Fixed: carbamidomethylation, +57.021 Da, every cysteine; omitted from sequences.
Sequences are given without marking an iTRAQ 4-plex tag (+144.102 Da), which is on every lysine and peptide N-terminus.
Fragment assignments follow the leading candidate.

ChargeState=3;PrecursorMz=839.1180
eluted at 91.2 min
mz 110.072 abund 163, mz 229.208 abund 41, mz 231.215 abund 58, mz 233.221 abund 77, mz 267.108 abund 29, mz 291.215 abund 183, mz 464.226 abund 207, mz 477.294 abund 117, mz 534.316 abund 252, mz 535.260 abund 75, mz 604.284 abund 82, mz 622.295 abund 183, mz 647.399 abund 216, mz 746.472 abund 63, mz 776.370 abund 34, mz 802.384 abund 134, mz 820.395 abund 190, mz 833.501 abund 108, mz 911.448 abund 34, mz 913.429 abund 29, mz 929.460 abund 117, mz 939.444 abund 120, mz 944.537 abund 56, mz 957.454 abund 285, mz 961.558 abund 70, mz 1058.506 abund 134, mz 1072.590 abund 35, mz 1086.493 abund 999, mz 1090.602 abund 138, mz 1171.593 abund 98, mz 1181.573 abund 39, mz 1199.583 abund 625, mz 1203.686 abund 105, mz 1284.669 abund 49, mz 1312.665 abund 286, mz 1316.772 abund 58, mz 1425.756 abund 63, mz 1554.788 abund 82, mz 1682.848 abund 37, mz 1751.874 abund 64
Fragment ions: {"291.215": "y1", "477.294": "y2", "534.316": "y3", "647.399": "y4", "746.472": "y5", "833.501": "y6", "961.558": "y7", "1090.602": "y8", "1203.686": "y9", "1316.772": "y10", "464.226": "b3", "535.260": "b4", "622.295": "b5", "820.395": "b7", "957.454": "b8", "1086.493": "b9", "1199.583": "b10", "1312.665": "b11", "1425.756": "b12", "1554.788": "b13", "1682.848": "b14", "944.537": "y7-NH3", "1072.590": "y8-H2O", "604.284": "b5-H2O", "802.384": "b7-H2O", "939.444": "b8-H2O", "1181.573": "b10-H2O", "1751.874": "b15-H2O", "929.460": "a8", "1058.506": "a9", "1171.593": "a10", "1284.669": "a11", "267.108": "int. HE", "110.072": "imm. H"}
Rank 1: GFDASPTHELLIEQSVLGWK
Confidence: confident
Alternatives: n/a
Mods: only the fixed ones; Elemental formula: C110[13C]6H179N27[15N]2O33; Calculated mass: 2514.3362 Da; Cleavages seen: 16 of 19; Neutral mass: 2514.332 Da; Order not shown by the fragments: G1-D3, P6-T7

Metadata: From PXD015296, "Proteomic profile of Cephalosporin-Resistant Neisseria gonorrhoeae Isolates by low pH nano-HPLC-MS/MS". Sampled organism(s): Neisseria gonorrhoeae. The sample: material: cells; medium: GC agar; time: 20 h growth; extract: whole-cell lysate, tryptic peptides; itraq channels: reference strain ATCC 49226 (114) and three cephalosporin-resistant clinical isolates (115, 116, 117). Enzyme used for proteolysis: trypsin. Spectra were acquired on Q Exactive.